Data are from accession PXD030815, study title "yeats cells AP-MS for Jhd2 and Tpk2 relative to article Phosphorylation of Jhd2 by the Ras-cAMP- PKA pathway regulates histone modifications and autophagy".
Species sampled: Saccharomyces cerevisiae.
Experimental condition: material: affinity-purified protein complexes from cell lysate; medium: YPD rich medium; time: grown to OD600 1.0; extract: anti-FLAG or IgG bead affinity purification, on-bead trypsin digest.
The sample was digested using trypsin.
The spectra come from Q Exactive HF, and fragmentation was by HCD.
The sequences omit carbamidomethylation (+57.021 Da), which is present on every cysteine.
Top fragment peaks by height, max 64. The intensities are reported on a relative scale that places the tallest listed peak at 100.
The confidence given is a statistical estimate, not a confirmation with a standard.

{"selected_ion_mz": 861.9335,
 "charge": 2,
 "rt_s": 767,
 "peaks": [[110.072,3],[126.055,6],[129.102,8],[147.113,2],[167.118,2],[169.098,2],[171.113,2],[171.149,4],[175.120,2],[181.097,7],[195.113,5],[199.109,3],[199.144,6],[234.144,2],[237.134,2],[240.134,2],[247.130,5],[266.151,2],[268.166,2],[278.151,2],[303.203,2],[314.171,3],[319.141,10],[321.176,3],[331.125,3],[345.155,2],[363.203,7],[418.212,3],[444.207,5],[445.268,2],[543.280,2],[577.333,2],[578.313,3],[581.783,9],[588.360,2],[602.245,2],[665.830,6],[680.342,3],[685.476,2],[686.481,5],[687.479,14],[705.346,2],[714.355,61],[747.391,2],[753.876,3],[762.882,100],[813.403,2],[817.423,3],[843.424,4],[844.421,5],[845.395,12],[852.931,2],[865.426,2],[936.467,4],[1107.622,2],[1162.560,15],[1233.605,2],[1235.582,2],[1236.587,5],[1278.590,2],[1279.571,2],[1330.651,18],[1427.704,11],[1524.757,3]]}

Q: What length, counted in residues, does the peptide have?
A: It has 18 residues.

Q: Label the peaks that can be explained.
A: 147.113 y1 +K; 234.144 y2 +S; 321.176 y3 +S; 578.313 y6 +SGL; 865.426 y9 +SAE; 936.467 y10 +A; 1162.560 y12 +PE; 581.783 y12 2+; 1233.605 y13 +A; 1330.651 y14 +P; 665.830 y14 2+; 1427.704 y15 +P; 714.355 y15 2+; 1524.757 y16 +P; 762.882 y16 2+; 813.403 y17 2+ +T; 199.109 b2 +PT; 129.102 y1-H2O; 705.346 y15-H2O 2+; 753.876 y16-H2O 2+; 181.097 b2-H2O; 278.151 b3-H2O; 171.113 a2; 268.166 a3; 852.931 p-H2O 2+; 167.118 internal PP-CO; 169.098 internal PA; 195.113 internal PP; 266.151 internal PPA; 363.203 internal PPPA

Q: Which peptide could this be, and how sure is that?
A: PTPPPAPEASAESGLSSK
Probability: 99%

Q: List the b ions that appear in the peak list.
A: b2.

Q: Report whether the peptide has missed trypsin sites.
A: No missed cleavages.